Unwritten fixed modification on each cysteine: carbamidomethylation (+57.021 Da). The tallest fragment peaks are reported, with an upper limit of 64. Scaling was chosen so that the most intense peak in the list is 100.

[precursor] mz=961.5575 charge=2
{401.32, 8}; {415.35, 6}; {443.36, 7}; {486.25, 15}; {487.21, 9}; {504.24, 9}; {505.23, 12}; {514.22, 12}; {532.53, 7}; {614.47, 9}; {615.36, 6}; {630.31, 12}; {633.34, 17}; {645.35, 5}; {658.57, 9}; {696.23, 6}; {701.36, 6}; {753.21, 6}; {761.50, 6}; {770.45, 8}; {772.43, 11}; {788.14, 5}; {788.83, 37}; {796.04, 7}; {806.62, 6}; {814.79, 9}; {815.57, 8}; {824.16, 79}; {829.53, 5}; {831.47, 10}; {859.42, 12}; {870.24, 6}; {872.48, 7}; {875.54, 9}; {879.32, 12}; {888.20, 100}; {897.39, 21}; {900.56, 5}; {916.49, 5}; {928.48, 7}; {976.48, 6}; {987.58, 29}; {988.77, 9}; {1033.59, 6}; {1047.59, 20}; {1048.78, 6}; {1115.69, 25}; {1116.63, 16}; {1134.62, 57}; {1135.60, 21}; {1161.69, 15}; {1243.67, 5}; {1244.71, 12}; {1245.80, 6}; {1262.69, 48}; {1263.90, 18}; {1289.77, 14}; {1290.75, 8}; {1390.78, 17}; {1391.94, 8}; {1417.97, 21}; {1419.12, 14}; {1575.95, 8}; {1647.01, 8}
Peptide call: LFASLKKSASQKKSAAKE (prob. 0.99)
Mods: none
Chemical formula: C85H148N24O26
Monoisotopic mass: 1921.0997 Da
Error: +0.4 ppm
Share of listed intensity explained: 67%
Cleavages seen: 14 of 17
Order taken from the database: L1-F2, S4-L5, S14-A15
Fragment matches:
{401.32, 8} <b_4-18>; {415.35, 6} <unknown>; {443.36, 7} <unknown>; {486.25, 15} <unknown>; {487.21, 9} <unknown>; {504.24, 9} <a_5>; {505.23, 12} <y_5>; {514.22, 12} <b_5-18>; {532.53, 7} <unknown>; {614.47, 9} <unknown>; {615.36, 6} <unknown>; {630.31, 12} <unknown>; {633.34, 17} <y_6>; {645.35, 5} <b_12^2>; {658.57, 9} <unknown>; {696.23, 6} <unknown>; {701.36, 6} <unknown>; {753.21, 6} <unknown>; {761.50, 6} <y_7>; {770.45, 8} <b_7-18>; {772.43, 11} <unknown>; {788.14, 5} <unknown>; {788.83, 37} <b_15^2>; {796.04, 7} <y_15^2>; {806.62, 6} <unknown>; {814.79, 9} <unknown>; {815.57, 8} <unknown>; {824.16, 79} <b_16^2>; {829.53, 5} <unknown>; {831.47, 10} <y_16^2>; {859.42, 12} <unknown>; {870.24, 6} <unknown>; {872.48, 7} <y_8-17>; {875.54, 9} <b_8>; {879.32, 12} <unknown>; {888.20, 100} <b_17^2>; {897.39, 21} <unknown>; {900.56, 5} <unknown>; {916.49, 5} <unknown>; {928.48, 7} <b_9-18>; {976.48, 6} <y_9>; {987.58, 29} <unknown>; {988.77, 9} <unknown>; {1033.59, 6} <b_10>; {1047.59, 20} <y_10>; {1048.78, 6} <y_10 M+1>; {1115.69, 25} <unknown>; {1116.63, 16} <unknown>; {1134.62, 57} <y_11>; {1135.60, 21} <y_11 M+1>; {1161.69, 15} <b_11>; {1243.67, 5} <unknown>; {1244.71, 12} <y_12-18>; {1245.80, 6} <y_12-18 M+1>; {1262.69, 48} <y_12>; {1263.90, 18} <unknown>; {1289.77, 14} <b_12>; {1290.75, 8} <b_12 M+1>; {1390.78, 17} <y_13>; {1391.94, 8} <y_13 M+1>; {1417.97, 21} <b_13>; {1419.12, 14} <b_13 M+1>; {1575.95, 8} <b_15>; {1647.01, 8} <b_16>

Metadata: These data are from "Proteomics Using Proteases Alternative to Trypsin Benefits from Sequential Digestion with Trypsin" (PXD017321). The sample under study is from Schizosaccharomyces pombe OY26. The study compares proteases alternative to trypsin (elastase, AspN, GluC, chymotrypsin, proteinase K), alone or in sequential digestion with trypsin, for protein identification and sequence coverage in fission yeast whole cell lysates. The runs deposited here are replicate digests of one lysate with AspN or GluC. Digestion enzyme: Glu-C. Instrument used: LTQ Orbitrap Elite. Fragmentation used: CID. Fragments were measured at unit resolution, so match them within 0.5 m/z.